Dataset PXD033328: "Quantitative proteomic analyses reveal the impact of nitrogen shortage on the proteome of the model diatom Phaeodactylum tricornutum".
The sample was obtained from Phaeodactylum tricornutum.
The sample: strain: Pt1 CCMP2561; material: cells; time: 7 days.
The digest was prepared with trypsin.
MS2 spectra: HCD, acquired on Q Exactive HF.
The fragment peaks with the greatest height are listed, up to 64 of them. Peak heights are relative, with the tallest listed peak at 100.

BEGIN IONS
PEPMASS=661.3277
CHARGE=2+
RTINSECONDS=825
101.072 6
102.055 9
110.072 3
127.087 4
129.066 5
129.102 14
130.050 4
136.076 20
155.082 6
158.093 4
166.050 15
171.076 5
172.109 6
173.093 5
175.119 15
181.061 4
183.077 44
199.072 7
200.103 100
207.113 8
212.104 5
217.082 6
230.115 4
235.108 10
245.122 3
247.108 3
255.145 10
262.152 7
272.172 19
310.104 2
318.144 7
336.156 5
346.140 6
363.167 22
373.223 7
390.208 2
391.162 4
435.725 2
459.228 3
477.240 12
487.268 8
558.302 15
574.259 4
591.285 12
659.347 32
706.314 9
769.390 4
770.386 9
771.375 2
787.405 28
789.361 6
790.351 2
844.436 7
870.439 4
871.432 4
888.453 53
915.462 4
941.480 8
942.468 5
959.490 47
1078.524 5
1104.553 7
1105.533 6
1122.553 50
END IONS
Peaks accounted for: y1+ +R at 175.12 | y2+ +P at 272.17 | y3+ +T at 373.22 | y4+ +N at 487.27 | y5+ +A at 558.30 | y6+ +T at 659.35 | y7+ +Q at 787.41 | y8+ +T at 888.45 | y9+ +A at 959.49 | y10+ +Y at 1122.55 | b2+ +AQ at 200.10 | b3+ +Y at 363.17 | y1-NH3+ at 158.09 | y2-NH3+ at 255.15 | y7-H2O+ at 769.39 | y7-NH3+ at 770.39 | y8-H2O+ at 870.44 | y8-NH3+ at 871.43 | y8-H2O++ at 435.73 | y9-H2O+ at 941.48 | y9-NH3+ at 942.47 | y10-H2O+ at 1104.55 | y10-NH3+ at 1105.53 | b2-NH3+ at 183.08 | b3-NH3+ at 346.14 | a2+ at 172.11 | AT-H2O internal at 155.08 | AT internal at 173.09 | YA-CO internal at 207.11 | TQ-H2O internal at 212.10 | TQ internal at 230.12 | YA internal at 235.11 | YAT-H2O internal at 318.14 | YAT internal at 336.16 | immonium Q at 101.07 | immonium Y at 136.08
Candidate sequences:
* AQYATQTANTPR [confident, 99%]
Modified residues: none | Formula: C55H88N18O20 | Share of listed intensity explained: 78% | Bonds covered: 10 of 11 | Protein: ornithine carbamoyltransferase (PHATRDRAFT_30514, B7GBF1) | Protein's organism: Phaeodactylum tricornutum